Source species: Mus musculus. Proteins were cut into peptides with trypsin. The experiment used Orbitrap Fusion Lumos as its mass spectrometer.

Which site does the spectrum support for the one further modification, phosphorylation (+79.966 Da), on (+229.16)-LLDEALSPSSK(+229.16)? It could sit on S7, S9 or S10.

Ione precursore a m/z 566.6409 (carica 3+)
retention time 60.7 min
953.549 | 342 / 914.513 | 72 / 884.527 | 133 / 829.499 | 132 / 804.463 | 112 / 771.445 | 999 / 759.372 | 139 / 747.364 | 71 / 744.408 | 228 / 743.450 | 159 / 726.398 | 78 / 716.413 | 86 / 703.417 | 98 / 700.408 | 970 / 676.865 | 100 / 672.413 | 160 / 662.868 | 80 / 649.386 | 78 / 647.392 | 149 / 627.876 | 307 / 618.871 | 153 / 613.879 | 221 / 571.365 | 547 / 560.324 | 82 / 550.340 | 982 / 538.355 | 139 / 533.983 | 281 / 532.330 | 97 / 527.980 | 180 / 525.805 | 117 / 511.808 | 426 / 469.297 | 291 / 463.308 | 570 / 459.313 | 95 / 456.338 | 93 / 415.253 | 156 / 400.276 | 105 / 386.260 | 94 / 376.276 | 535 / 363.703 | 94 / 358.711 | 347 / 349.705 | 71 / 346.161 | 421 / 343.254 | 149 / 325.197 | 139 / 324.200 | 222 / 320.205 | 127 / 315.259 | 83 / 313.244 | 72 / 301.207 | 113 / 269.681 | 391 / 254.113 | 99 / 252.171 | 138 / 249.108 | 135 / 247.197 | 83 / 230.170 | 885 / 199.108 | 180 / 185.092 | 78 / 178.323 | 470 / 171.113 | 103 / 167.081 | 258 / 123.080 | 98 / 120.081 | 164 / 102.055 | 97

The answer is S7, corresponding to (+229.16)-LLDEALS(+79.97)PSSK(+229.16). A modification at S7 accounts for y4++ at 324.200, y3 at 550.340 and y4 at 647.392, whereas one at S9 does not. Localization to S7 is in line with y4++ at 324.200, y2 at 463.308 and y3 at 550.340; localization to S10 is not.

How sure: 99%
Fragment assignments: 102.055 [imm(E)]; 167.081 [int(PS-H2O)]; 185.092 [int(PS)]; 230.170 [tag ion]; 315.259 [a1]; 324.200 [y4++]; 343.254 [b1]; 358.711 [y5-H3PO4++]; 376.276 [y1]; 415.253 [y6-H3PO4++]; 456.338 [b2]; 463.308 [y2]; 532.330 [y3-H2O]; 533.983 [precursor-H3PO4+++]; 550.340 [y3]; 571.365 [b3]; 647.392 [y4]; 672.413 [a4]; 700.408 [b4]; 716.413 [y5-H3PO4]; 743.450 [a5]; 771.445 [b5]; 829.499 [y6-H3PO4]; 884.527 [b6]; 953.549 [b7-H3PO4]